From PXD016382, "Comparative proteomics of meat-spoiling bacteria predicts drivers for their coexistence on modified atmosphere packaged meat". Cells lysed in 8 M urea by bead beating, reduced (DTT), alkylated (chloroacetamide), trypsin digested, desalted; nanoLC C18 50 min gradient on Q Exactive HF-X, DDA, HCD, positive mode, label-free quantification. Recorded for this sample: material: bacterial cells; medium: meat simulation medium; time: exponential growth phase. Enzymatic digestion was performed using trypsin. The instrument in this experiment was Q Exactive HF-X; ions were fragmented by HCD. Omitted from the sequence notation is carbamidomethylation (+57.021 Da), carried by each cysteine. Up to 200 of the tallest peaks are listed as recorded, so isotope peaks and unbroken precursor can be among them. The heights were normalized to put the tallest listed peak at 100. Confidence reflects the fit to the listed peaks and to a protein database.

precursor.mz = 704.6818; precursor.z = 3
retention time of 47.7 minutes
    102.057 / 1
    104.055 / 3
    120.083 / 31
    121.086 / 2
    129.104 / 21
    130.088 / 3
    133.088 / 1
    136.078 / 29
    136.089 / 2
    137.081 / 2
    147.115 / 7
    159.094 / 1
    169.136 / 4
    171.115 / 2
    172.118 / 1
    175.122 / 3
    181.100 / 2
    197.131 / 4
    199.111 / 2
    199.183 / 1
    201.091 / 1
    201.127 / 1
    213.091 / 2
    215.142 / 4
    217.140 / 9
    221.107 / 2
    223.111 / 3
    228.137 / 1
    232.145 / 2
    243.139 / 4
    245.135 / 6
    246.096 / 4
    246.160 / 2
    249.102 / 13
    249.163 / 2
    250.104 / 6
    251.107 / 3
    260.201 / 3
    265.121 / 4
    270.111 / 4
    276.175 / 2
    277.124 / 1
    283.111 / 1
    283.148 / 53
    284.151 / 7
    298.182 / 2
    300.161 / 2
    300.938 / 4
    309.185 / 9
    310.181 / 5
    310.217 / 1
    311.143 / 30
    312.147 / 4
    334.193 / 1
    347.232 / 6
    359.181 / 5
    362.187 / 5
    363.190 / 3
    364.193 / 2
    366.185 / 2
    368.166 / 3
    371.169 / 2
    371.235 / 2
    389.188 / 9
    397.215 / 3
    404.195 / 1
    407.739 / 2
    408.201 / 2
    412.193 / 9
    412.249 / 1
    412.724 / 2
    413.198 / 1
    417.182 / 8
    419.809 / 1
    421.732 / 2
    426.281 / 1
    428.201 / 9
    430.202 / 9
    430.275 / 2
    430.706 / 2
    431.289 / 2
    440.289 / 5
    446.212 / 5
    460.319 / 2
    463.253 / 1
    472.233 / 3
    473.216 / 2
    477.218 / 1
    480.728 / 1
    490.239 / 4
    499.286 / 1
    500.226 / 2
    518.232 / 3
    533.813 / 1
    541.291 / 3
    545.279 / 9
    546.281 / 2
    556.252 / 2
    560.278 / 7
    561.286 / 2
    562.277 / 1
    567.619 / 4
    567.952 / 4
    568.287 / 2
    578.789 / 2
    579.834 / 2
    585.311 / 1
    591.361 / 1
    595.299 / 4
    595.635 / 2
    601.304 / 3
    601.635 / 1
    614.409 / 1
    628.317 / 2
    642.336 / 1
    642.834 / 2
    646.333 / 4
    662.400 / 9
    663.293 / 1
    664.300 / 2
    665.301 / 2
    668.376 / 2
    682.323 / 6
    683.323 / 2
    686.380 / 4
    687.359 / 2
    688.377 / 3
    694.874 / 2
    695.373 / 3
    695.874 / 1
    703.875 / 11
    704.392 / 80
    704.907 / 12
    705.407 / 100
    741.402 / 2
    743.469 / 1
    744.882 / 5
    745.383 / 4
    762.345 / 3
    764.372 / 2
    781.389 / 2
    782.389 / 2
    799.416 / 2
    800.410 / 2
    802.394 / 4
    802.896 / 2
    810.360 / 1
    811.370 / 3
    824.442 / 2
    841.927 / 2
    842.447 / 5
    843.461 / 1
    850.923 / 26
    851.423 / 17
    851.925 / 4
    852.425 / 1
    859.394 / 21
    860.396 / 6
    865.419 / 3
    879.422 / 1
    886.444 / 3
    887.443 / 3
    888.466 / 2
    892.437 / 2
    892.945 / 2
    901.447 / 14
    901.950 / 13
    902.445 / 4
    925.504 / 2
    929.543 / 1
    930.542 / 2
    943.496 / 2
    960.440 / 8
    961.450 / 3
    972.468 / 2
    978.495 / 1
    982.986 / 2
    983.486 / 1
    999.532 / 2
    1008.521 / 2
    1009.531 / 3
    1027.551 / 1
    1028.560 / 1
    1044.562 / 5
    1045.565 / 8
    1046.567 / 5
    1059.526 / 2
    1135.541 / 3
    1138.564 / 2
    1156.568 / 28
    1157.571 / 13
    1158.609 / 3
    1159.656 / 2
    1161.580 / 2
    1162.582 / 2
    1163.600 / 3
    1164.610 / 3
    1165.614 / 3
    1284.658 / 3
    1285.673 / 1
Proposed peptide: FYTPDGFKPVTPSDYSYK 0.99
PTMs: none
Formula: C101H138N20O30
Intensity explained: 47%
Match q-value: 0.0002
Source protein: Alkaline phosphatase (CKN69_12880, A0A2R8A1R6)
Residues: 639-656
Organism: Carnobacterium divergens
Peak labels:
mz,ion
120.083,immonium F
121.086,immonium F 13C
129.104,y1-H2O
130.088,y1-NH3
136.078,immonium Y
137.081,immonium Y 13C
147.115,y1
169.136,internal PV-CO
197.131,internal PV
199.111,y3(2+)
201.127,internal VT
213.091,internal PD
223.111,internal YS-CO
251.107,internal YS
265.121,internal YT
270.111,internal PDG
276.175,internal FK
283.148,a2
284.151,a2 13C
298.182,internal PVT
310.181,y2
311.143,b2
312.147,b2 13C
397.215,y3
412.193,b3
413.198,b3 13C
417.182,internal PDGF
430.202,y7(2+)
430.706,y7(2+) 13C
480.728,y8(2+)
545.279,internal PDGFK
546.281,internal PDGFK 13C
560.278,y4
561.286,y4 13C
567.619,y15(3+)
567.952,y15(3+) 13C
568.287,y15(3+) 13C2
578.789,y10(2+)
601.304,y16(3+)
601.635,y16(3+) 13C
642.336,internal PDGFKP
642.834,y11(2+)
663.293,b6-H2O
744.882,y13(2+)
745.383,y13(2+) 13C
762.345,y6
802.394,y14(2+)
802.896,y14(2+) 13C
810.360,b7-H2O
841.927,y15-H2O(2+)
850.923,y15(2+)
851.423,y15(2+) 13C
851.925,y15(2+) 13C2
852.425,y15(2+) 13C3
859.394,y7
860.396,y7 13C
892.437,y16-H2O(2+)
892.945,y16-H2O(2+) 13C
901.447,y16(2+)
901.950,y16(2+) 13C
902.445,y16(2+) 13C2
960.440,y8
961.450,y8 13C
982.986,y17(2+)
983.486,y17(2+) 13C
1059.526,y9
1138.564,y10-H2O
1156.568,y10
1157.571,y10 13C
1284.658,y11